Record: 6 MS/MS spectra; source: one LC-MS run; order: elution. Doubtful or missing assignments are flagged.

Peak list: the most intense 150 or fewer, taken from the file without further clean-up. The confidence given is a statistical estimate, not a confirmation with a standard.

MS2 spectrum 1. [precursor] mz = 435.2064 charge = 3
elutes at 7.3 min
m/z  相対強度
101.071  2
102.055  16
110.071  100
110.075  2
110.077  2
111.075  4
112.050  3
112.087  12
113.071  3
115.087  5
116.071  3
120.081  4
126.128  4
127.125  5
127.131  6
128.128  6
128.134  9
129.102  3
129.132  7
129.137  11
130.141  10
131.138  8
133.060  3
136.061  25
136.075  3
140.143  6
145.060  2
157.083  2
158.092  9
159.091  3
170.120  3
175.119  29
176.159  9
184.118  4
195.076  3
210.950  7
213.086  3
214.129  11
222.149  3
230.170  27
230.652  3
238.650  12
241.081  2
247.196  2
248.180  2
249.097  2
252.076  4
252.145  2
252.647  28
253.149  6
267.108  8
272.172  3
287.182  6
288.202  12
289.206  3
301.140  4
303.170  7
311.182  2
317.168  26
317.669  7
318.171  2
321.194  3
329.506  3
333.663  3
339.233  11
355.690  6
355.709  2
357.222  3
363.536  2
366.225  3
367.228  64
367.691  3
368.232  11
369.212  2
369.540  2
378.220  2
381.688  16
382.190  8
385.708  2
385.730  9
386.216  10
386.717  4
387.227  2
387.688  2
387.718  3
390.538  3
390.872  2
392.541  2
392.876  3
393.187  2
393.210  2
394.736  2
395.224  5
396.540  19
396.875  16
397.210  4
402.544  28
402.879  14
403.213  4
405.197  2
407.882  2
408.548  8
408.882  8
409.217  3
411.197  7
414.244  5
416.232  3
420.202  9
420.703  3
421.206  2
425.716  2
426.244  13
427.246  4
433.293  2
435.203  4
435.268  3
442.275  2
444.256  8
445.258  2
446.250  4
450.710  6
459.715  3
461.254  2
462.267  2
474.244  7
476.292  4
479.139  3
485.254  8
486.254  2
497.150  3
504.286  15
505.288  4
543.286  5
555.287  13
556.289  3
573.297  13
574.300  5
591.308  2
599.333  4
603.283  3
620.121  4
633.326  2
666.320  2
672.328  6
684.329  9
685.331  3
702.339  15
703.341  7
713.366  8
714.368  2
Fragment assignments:
imm(E)	102.055
imm(H)	110.071
imm(H) iso1	111.075
imm(R-NH3)	112.087
reporter ion	126.128
reporter ion	127.125
reporter ion	127.131
reporter ion	128.128
reporter ion	128.134
reporter ion	129.132
reporter ion	129.137
reporter ion	130.141
reporter ion	131.138
y1-NH3	158.092
y1	175.119
b1 2+	184.118
cleaved tag	230.170
int HE-H2O	249.097
b2 2+	252.647
b2 2+ iso1	253.149
int HE	267.108
y2	288.202
y2 iso1	289.206
b3 2+	317.168
b3 2+ iso1	317.669
b3 2+ iso2	318.171
a1	339.233
y3-H3PO4	357.222
b1	367.228
b1 iso1	368.232
b4 2+	381.688
b4 2+ iso1	382.190
precursor-H3PO4 3+	402.544
precursor-H3PO4 3+ iso1	402.879
precursor-H3PO4 3+ iso2	403.213
y7-H3PO4 2+	420.202
y7-H3PO4 2+ iso1	420.703
y7-H3PO4 2+ iso2	421.206
precursor 3+	435.203
y4-H3PO4	444.256
y4-H3PO4 iso1	445.258
b6-H3PO4 2+	459.715
a2	476.292
b2	504.286
b2 iso1	505.288
y5-H3PO4	573.297
y5-H3PO4 iso1	574.300
b3	633.326
y6-H3PO4	702.339
y6-H3PO4 iso1	703.341
Best match: (+229.16)-HHEESS(+79.97)IR
Conf.: 0.85
Could also be: (+229.16)-HHEES(+79.97)SIR (0.10)
The peaks do not settle the modification site.
Calculated mass: 1302.5921 Da
Backbone bonds with an ion: 6 of 7
Source protein: Extended synaptotagmin-1 isoform X1 (esyt1b, A0A8N7T8M6)
Location: 905-912
Taxon: Danio rerio
Precursor neutral mass: 1302.597 Da

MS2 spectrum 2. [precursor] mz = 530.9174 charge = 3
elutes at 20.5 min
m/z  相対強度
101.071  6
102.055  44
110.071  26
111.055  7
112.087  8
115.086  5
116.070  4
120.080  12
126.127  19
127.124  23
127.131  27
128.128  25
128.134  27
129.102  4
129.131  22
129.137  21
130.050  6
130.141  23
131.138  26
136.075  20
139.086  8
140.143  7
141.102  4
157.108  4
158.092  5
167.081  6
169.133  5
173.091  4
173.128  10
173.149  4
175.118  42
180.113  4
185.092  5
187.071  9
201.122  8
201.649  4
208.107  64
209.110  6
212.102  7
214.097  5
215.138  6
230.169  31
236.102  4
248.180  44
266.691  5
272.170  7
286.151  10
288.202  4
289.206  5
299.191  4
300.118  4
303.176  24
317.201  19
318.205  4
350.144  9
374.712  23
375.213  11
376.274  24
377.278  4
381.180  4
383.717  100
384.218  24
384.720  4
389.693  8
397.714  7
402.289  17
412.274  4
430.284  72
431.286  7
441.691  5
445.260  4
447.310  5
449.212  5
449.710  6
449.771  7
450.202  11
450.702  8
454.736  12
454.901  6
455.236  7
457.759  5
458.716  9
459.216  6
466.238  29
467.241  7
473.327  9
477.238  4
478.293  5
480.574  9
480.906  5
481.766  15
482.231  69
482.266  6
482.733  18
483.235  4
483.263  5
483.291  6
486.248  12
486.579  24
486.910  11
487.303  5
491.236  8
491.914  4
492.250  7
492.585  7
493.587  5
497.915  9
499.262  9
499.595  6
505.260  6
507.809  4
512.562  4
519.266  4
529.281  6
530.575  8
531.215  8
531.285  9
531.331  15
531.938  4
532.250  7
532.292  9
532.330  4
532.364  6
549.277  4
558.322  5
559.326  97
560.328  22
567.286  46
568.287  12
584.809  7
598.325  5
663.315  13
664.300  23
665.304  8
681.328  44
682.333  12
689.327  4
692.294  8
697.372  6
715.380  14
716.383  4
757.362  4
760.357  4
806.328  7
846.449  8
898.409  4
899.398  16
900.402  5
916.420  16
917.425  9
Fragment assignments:
imm(Q)	101.071
imm(E)	102.055
imm(R-NH3)	112.087
reporter ion	126.127
reporter ion	127.124
reporter ion	127.131
reporter ion	128.128
reporter ion	128.134
reporter ion	129.131
reporter ion	129.137
reporter ion	130.141
reporter ion	131.138
imm(Y)	136.075
y1-H2O	157.108
y1-NH3	158.092
y1	175.118
cleaved tag	230.169
y2-NH3	286.151
a1	289.206
y2	303.176
b1	317.201
b1 iso1	318.205
y6-NH3 2+	381.180
y6 2+	389.693
a2	402.289
b2-H2O	412.274
b2	430.284
b2 iso1	431.286
y3-NH3	449.212
y3	466.238
y3 iso1	467.241
y4-H2O	549.277
b3	559.326
b3 iso1	560.328
y4	567.286
y4 iso1	568.287
y5-H2O	663.315
y5-NH3	664.300
y5-NH3 iso1	665.304
y5	681.328
y5 iso1	682.333
b5-H3PO4	715.380
b5-H3PO4 iso1	716.383
Best match: (+229.16)-SIESS(+79.97)PNTYQR
Conf.: 0.80
Could also be: (+229.16)-SIES(+79.97)SPNTYQR (0.15)
The peaks do not settle the modification site.
Source protein: Terminal uridylyltransferase 7 (tut7, A0AC58JMP8)
Location: 1136-1146
Taxon: Danio rerio
Precursor neutral mass: 1589.730 Da

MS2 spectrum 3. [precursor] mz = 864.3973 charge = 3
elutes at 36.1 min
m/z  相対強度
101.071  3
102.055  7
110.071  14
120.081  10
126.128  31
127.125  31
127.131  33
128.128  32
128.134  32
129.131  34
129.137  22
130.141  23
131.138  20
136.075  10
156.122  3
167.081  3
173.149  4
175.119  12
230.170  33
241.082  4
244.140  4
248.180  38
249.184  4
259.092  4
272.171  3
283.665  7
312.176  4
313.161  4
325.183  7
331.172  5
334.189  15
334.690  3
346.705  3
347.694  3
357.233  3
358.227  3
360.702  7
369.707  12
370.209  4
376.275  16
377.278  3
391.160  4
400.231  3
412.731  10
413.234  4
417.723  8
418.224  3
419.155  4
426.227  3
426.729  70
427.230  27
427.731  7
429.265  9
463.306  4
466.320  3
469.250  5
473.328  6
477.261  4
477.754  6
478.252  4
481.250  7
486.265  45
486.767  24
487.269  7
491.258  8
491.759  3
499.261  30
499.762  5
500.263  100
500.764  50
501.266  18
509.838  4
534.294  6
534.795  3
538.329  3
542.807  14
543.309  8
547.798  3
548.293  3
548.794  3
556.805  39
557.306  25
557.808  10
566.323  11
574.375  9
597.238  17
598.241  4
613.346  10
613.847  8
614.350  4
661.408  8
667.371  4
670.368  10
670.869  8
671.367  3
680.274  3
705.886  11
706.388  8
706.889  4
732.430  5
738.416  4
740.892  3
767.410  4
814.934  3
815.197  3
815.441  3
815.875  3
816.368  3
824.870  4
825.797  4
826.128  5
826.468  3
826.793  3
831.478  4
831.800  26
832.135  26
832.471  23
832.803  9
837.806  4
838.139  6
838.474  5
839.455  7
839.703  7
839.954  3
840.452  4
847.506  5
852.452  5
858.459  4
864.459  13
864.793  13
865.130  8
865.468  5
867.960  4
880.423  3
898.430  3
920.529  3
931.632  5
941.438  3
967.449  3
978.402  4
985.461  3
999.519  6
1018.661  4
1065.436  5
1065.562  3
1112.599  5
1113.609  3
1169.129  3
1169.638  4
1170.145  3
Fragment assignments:
imm(H)	110.071
imm(F)	120.081
reporter ion	126.128
reporter ion	127.125
reporter ion	127.131
reporter ion	128.128
reporter ion	128.134
reporter ion	129.131
reporter ion	129.137
reporter ion	130.141
reporter ion	131.138
y1	175.119
cleaved tag	230.170
y2-H3PO4	244.140
b4 2+	283.665
b5-H2O 2+	325.183
y3-H3PO4	331.172
b5 2+	334.189
b5 2+ iso1	334.690
b2	358.227
b6-H2O 2+	360.702
b6 2+	369.707
b6 2+ iso1	370.209
b7-H2O 2+	417.723
b7-H2O 2+ iso1	418.224
b7 2+	426.729
b7 2+ iso1	427.230
b7 2+ iso2	427.731
b3	429.265
b8-H2O 2+	491.258
b8-H2O 2+ iso1	491.759
y5-H3PO4	499.261
b8 2+	500.263
b8 2+ iso1	500.764
b8 2+ iso2	501.266
a4	538.329
b9-H2O 2+	547.798
b9-NH3 2+	548.293
b9-NH3 2+ iso1	548.794
b9 2+	556.805
b9 2+ iso1	557.306
b9 2+ iso2	557.808
b4	566.323
y5	597.238
y5 iso1	598.241
b10 2+	613.346
b10 2+ iso1	613.847
b10 2+ iso2	614.350
b5	667.371
b11 2+	670.368
b11 2+ iso1	670.869
b11 2+ iso2	671.367
y6-H3PO4	680.274
b12 2+	705.886
b12 2+ iso1	706.388
b12 2+ iso2	706.889
b13-NH3 2+	740.892
b7	852.452
b8	999.519
b9	1112.599
b9 iso1	1113.609
Best match: (+229.16)-GAAHTANFLLNASGGTTT(+79.97)PASS(+79.97)R
Conf.: 0.70
Could also be: (+229.16)-GAAHTANFLLNASGGTTT(+79.97)PAS(+79.97)SR (0.20)
The peaks do not settle the modification site.
Source protein: ATP-citrate synthase isoform X1 (aclya, A0AC58ILN4)
Location: 430-452
Taxon: Danio rerio
Precursor neutral mass: 2590.170 Da

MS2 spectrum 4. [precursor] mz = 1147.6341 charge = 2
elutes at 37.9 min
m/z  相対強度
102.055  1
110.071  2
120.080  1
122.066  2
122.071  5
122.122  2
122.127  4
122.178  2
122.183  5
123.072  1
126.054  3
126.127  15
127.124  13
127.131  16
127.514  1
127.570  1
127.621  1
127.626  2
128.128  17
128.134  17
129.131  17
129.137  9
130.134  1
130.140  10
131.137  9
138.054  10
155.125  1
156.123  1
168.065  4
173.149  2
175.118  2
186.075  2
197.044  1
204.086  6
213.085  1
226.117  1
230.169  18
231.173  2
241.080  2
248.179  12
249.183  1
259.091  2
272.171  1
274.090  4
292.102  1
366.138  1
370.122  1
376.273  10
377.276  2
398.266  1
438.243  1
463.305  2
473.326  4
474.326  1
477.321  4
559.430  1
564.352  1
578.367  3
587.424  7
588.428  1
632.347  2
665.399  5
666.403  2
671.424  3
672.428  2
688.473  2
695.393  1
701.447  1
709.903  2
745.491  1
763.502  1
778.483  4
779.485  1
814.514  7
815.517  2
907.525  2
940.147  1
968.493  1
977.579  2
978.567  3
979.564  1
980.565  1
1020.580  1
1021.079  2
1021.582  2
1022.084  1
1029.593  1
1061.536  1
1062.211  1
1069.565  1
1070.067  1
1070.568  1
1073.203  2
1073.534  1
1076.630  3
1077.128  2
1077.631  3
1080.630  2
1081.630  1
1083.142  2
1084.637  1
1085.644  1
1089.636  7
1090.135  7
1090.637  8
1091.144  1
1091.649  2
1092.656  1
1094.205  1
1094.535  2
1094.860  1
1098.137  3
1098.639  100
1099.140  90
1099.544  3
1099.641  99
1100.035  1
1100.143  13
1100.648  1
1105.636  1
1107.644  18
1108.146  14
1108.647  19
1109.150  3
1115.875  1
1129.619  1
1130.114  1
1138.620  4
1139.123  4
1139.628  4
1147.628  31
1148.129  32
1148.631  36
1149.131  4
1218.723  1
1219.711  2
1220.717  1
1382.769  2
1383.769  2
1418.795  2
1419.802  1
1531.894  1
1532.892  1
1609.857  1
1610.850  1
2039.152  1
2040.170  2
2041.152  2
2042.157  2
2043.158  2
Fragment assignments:
imm(E)	102.055
reporter ion	126.127
reporter ion	127.124
reporter ion	127.131
reporter ion	128.128
reporter ion	128.134
reporter ion	129.131
reporter ion	129.137
reporter ion	130.134
reporter ion	130.140
reporter ion	131.137
cleaved tag	230.169
cleaved tag iso1	231.173
y1	376.273
y1 iso1	377.276
y2	477.321
a1	559.430
y3	578.367
b1	587.424
b1 iso1	588.428
y4	665.399
y4 iso1	666.403
b2	688.473
b10-H3PO4 2+	709.903
b3	745.491
y5	778.483
y5 iso1	779.485
b4-H3PO4	814.514
b4-H3PO4 iso1	815.517
y6	907.525
b5-H3PO4	977.579
y7	978.567
y7 iso1	979.564
y7 iso2	980.565
precursor-H3PO4 2+	1098.639
precursor-H3PO4 2+ iso1	1099.140
precursor-H3PO4 2+ iso2	1099.641
precursor-H3PO4 2+ iso3	1100.143
b7-H3PO4	1105.636
precursor-H2O 2+	1138.620
precursor-H2O 2+ iso1	1139.123
precursor-H2O 2+ iso2	1139.628
precursor 2+	1147.628
precursor 2+ iso1	1148.129
precursor 2+ iso2	1148.631
precursor 2+ iso3	1149.131
b8-H3PO4	1218.723
y10	1219.711
y10 iso1	1220.717
y11	1382.769
y11 iso1	1383.769
b10-H3PO4	1418.795
b10-H3PO4 iso1	1419.802
y14-H3PO4	1609.857
y14-H3PO4 iso1	1610.850
Best match: (+229.16)-K(+229.16)TGS(+79.97)YGALAEISTTK(+229.16)
Conf.: 0.99
Calculated mass: 2293.2539 Da
Backbone bonds with an ion: 12 of 14
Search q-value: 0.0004
Source protein: Protein phosphatase 1 regulatory subunit 12A (ppp1r12a, Q6DRG7)
Location: 446-460
Taxon: Danio rerio
Precursor neutral mass: 2293.254 Da

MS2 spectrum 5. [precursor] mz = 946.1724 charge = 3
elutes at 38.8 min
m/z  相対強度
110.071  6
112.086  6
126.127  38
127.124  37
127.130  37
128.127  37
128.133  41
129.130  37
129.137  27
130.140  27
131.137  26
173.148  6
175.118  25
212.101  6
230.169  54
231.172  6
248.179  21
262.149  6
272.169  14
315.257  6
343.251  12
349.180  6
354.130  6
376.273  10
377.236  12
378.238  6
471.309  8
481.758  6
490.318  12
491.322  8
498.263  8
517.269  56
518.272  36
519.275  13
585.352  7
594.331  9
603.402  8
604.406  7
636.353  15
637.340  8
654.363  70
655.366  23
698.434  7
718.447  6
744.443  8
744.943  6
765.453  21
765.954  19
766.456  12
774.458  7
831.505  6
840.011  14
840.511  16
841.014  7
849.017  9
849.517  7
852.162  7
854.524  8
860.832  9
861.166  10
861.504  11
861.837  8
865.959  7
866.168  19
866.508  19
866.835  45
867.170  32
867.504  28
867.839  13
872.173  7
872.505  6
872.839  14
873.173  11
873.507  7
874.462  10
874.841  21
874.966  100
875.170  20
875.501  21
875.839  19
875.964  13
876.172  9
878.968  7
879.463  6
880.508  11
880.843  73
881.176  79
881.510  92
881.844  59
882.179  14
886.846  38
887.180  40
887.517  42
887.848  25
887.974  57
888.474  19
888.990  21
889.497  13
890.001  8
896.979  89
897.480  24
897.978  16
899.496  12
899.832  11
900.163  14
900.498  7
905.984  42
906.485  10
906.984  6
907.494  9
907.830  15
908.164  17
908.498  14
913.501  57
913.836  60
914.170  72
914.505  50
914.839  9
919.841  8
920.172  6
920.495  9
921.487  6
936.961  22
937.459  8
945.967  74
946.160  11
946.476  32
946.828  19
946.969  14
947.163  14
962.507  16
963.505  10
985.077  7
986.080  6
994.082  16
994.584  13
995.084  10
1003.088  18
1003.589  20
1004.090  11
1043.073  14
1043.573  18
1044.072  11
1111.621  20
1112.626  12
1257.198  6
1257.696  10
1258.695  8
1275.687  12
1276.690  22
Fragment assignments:
imm(R-NH3)	112.086
reporter ion	126.127
reporter ion	127.124
reporter ion	127.130
reporter ion	128.127
reporter ion	128.133
reporter ion	129.130
reporter ion	129.137
reporter ion	130.140
reporter ion	131.137
y1	175.118
cleaved tag	230.169
cleaved tag iso1	231.172
a1	315.257
b1	343.251
b2	471.309
y8-H3PO4 2+	481.758
b3	585.352
y5-H2O	636.353
y5-NH3	637.340
y5	654.363
y5 iso1	655.366
b4	698.434
y11-H3PO4 2+	765.453
y11-H3PO4 2+ iso1	765.954
y11-H3PO4 2+ iso2	766.456
b12-H3PO4 2+	840.011
b12-H3PO4 2+ iso1	840.511
b12-H3PO4 2+ iso2	841.014
b6	854.524
b12 2+	888.990
b12 2+ iso1	889.497
b12 2+ iso2	890.001
precursor-H3PO4 3+	913.501
precursor-H3PO4 3+ iso1	913.836
precursor-H3PO4 3+ iso2	914.170
precursor-H3PO4 3+ iso3	914.505
precursor 3+	946.160
y8-H3PO4	962.507
y8-H3PO4 iso1	963.505
b15-H3PO4 2+	1043.073
b15-H3PO4 2+ iso1	1043.573
b15-H3PO4 2+ iso2	1044.072
b9-H3PO4	1111.621
b9-H3PO4 iso1	1112.626
Best match: (+229.16)-LQNLGVSTS(+79.97)PLK(+229.16)PQT(+79.97)PPRER
Conf.: 0.85
Could also be: (+229.16)-LQNLGVST(+79.97)SPLK(+229.16)PQT(+79.97)PPRER (0.05); (+229.16)-LQNLGVS(+79.97)TSPLK(+229.16)PQT(+79.97)PPRER (0.05)
The peaks do not settle the modification site.
Calculated mass: 2835.4815 Da
Backbone bonds with an ion: 8 of 19
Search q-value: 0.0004
Source protein: Myotubularin-related protein 6 (mtmr6, Q803S4)
Location: 539-558
Taxon: Danio rerio
Precursor neutral mass: 2835.495 Da

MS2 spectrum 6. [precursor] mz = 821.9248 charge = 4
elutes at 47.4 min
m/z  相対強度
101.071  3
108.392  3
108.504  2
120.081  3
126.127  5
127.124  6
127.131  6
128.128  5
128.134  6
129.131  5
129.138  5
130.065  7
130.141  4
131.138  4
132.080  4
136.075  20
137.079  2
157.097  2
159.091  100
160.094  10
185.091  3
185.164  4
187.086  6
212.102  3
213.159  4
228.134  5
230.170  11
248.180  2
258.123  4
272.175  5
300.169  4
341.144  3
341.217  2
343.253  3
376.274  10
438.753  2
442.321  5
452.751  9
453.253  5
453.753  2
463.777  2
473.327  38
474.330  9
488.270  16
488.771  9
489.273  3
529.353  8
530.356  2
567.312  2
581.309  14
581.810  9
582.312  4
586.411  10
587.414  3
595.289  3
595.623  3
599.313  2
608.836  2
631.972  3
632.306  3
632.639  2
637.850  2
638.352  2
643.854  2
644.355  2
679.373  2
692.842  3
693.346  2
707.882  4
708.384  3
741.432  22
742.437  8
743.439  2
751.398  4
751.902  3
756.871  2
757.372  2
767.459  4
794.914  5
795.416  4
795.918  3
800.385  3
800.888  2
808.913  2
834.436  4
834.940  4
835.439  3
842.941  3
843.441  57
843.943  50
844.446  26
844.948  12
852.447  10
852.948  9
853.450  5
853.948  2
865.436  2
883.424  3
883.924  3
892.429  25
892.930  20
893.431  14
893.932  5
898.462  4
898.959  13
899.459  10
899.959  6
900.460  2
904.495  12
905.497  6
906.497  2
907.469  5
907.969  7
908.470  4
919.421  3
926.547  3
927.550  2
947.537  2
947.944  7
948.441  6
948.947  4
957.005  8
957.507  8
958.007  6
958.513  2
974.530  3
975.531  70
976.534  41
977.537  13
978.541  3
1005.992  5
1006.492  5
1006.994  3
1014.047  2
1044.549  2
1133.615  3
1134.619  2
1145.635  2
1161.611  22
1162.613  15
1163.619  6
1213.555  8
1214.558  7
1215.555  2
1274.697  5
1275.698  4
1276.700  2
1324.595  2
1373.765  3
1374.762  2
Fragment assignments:
imm(Q)	101.071
reporter ion	126.127
reporter ion	127.124
reporter ion	127.131
reporter ion	128.128
reporter ion	128.134
reporter ion	129.131
reporter ion	129.138
reporter ion	130.141
reporter ion	131.138
imm(Y)	136.075
imm(Y) iso1	137.079
int SP-CO	157.097
imm(W)	159.091
imm(W) iso1	160.094
int SP	185.091
int IV-CO	185.164
int IV	213.159
int VQ	228.134
cleaved tag	230.170
int AW	258.123
int WI-CO	272.175
int WI	300.169
int IVQ	341.217
b1	343.253
y1	376.274
b2	442.321
y2	473.327
y2 iso1	474.330
b3	529.353
b3 iso1	530.356
y15 3+	595.289
y15 3+ iso1	595.623
y10-H3PO4 2+	643.854
y10-H3PO4 2+ iso1	644.355
y11-H3PO4 2+	679.373
y10 2+	692.842
y4-H2O	693.346
y12-H3PO4 2+	707.882
y12-H3PO4 2+ iso1	708.384
b5	741.432
b5 iso1	742.437
b5 iso2	743.439
y13-H3PO4 2+	751.398
y13-H3PO4 2+ iso1	751.902
y12 2+	756.871
y12 2+ iso1	757.372
y6-H3PO4	767.459
y14-H3PO4 2+	794.914
y14-H3PO4 2+ iso1	795.416
y14-H3PO4 2+ iso2	795.918
y13 2+	800.385
y13 2+ iso1	800.888
y15-H3PO4 2+	843.441
y15-H3PO4 2+ iso1	843.943
y15-H3PO4 2+ iso2	844.446
y15-H3PO4 2+ iso3	844.948
y6	865.436
y15-H2O 2+	883.424
y15-H2O 2+ iso1	883.924
y15 2+	892.429
y15 2+ iso1	892.930
y15 2+ iso2	893.431
y15 2+ iso3	893.932
b6	904.495
b6 iso1	905.497
b6 iso2	906.497
y16-H3PO4 2+	907.469
y16-H3PO4 2+ iso1	907.969
y16-H3PO4 2+ iso2	908.470
a7	947.537
y16-NH3 2+	947.944
y16-NH3 2+ iso1	948.441
y16-NH3 2+ iso2	948.947
y17-H3PO4 2+	957.005
y17-H3PO4 2+ iso1	957.507
y17-H3PO4 2+ iso2	958.007
y17-H3PO4 2+ iso3	958.513
b7	975.531
b7 iso1	976.534
b7 iso2	977.537
b7 iso3	978.541
y17 2+	1005.992
y17 2+ iso1	1006.492
y17 2+ iso2	1006.994
a8	1133.615
a8 iso1	1134.619
b8	1161.611
b8 iso1	1162.613
b8 iso2	1163.619
b9	1274.697
b9 iso1	1275.698
b9 iso2	1276.700
b10	1373.765
b10 iso1	1374.762
Best match: (+229.16)-LVSPDYAWIVQPSSGAAYERPGAS(+79.97)PK(+229.16)
Conf.: 0.99
Calculated mass: 3283.6684 Da
Backbone bonds with an ion: 16 of 25
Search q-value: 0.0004
Source protein: Nuclear pore complex protein Nup160 (nup160, A0AB32TC69)
Location: 1097-1122
Taxon: Danio rerio
Precursor neutral mass: 3283.670 Da

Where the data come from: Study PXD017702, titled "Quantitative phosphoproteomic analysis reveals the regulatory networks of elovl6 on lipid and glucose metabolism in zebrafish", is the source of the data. The sample was taken from Danio rerio. Cleaved with trypsin. The fragmentation method was HCD, and the measurements were made on Q Exactive Plus.